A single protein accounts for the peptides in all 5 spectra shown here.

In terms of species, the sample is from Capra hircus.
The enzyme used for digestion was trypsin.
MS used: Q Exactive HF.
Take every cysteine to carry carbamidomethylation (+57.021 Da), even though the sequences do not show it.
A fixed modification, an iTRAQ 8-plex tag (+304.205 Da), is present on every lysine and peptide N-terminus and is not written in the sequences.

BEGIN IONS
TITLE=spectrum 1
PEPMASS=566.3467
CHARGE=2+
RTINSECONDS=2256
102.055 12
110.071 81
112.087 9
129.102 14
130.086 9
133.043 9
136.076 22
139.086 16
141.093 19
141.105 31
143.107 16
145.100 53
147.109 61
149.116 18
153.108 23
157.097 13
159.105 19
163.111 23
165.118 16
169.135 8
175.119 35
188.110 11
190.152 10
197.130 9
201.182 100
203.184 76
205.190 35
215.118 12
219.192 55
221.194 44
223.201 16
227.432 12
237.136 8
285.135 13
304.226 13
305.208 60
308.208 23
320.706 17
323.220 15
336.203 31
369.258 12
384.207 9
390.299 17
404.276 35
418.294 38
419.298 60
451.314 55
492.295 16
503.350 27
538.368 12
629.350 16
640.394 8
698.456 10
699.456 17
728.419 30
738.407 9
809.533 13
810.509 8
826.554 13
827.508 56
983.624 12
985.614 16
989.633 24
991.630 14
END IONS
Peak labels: 175.119 is y1, 492.295 is y4, 629.350 is y5, 728.419 is y6, 404.276 is b1, 503.350 is b2, 110.071 is imm. H, 112.087 is imm. R-NH3
First choice: VVHFLGR
How sure: probable, 95%

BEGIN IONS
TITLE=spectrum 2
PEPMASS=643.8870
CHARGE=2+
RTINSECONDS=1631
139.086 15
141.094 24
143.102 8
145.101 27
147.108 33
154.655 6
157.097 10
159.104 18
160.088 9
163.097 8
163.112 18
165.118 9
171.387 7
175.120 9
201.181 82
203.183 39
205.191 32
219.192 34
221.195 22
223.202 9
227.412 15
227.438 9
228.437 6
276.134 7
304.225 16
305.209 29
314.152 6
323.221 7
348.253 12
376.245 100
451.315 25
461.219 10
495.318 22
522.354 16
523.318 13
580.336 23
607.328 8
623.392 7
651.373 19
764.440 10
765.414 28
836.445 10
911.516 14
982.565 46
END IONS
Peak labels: 451.315 is y1, 522.354 is y2, 764.440 is y5, 911.516 is y6, 376.245 is b1, 523.318 is b2, 580.336 is b3, 651.373 is b4, 765.414 is b5, 836.445 is b6, 348.253 is a1, 495.318 is a2, 276.134 is internal FGA, 305.209 is tag ion
First choice: AFGANAK
How sure: secure, 98%

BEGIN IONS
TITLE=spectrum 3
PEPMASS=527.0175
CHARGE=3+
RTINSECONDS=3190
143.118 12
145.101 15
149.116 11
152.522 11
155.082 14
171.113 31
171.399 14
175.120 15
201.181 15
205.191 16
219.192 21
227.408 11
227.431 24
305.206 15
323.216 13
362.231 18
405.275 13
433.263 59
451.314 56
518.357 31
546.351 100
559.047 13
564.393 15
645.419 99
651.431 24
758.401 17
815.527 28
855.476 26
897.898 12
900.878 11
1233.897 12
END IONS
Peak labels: 451.314 is y1, 564.393 is y2, 651.431 is y3, 362.231 is b1, 433.263 is b2, 546.351 is b3, 645.419 is b4, 815.527 is b6, 405.275 is a2, 518.357 is a3, 143.118 is internal LG-CO, 171.113 is internal LG
First choice: GALVLGLSLK
How sure: secure, 99%

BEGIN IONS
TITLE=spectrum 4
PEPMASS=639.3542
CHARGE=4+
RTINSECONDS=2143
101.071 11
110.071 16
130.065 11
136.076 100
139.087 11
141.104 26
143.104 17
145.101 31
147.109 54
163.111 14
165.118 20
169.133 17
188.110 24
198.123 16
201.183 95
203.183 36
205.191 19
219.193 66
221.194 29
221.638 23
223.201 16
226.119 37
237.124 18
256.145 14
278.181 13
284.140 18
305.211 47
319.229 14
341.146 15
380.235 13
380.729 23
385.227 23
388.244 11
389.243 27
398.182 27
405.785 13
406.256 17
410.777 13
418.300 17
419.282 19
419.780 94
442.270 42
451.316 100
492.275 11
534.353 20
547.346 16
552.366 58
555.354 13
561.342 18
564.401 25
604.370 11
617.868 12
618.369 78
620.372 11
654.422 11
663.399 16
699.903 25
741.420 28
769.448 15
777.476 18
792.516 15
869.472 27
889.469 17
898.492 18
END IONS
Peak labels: 451.316 is y1, 552.366 is y2, 777.476 is y4, 389.243 is y4²⁺, 406.256 is b1, 419.780 is b2²⁺, 561.342 is b4²⁺, 618.369 is b5²⁺, 699.903 is b6²⁺, 889.469 is b9²⁺, 534.353 is y2-H2O, 663.399 is y3-NH3, 380.235 is y4-H2O²⁺, 380.729 is y4-NH3²⁺, 410.777 is b2-H2O²⁺, 741.420 is b7-H2O²⁺, 341.146 is internal DPQ, 398.182 is internal PWN, 101.071 is imm. Q, 136.076 is imm. Y, 305.211 is tag ion
First choice: TKPWNYTYDPQTK
How sure: secure, 99%

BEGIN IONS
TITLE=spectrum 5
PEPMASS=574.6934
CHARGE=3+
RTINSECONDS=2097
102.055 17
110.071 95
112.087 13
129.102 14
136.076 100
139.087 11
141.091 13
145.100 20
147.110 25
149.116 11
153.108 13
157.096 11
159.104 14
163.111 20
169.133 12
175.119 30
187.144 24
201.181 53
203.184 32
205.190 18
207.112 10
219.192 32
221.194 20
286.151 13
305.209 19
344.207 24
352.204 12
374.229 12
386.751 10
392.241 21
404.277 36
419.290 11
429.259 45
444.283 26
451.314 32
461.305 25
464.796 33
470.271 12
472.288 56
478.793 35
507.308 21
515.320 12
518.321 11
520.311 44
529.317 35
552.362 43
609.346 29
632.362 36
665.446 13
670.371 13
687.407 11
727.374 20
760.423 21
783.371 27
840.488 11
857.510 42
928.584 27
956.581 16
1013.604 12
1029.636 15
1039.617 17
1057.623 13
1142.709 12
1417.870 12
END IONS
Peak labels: 451.314 is y1, 552.362 is y2, 665.446 is y3, 687.407 is b3, 344.207 is b3²⁺, 857.510 is b5, 429.259 is b5²⁺, 956.581 is b6, 478.793 is b6²⁺, 1057.623 is b7, 529.317 is b7²⁺, 840.488 is b5-NH3, 1039.617 is b7-H2O, 520.311 is b7-H2O²⁺, 928.584 is a6, 1029.636 is a7, 102.055 is imm. E, 112.087 is imm. R-NH3, 305.209 is tag ion
First choice: RPELGVTLTK
How sure: secure, 99%

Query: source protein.
glycogenin glucosyltransferase (GYG1, A0A452F018).

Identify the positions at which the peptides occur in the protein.
GALVLGLSLK (76-85), RPELGVTLTK (135-144), AFGANAK (261-267), VVHFLGR (268-274), TKPWNYTYDPQTK (275-287).

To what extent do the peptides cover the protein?
In residues: 47 of 391, or 12%.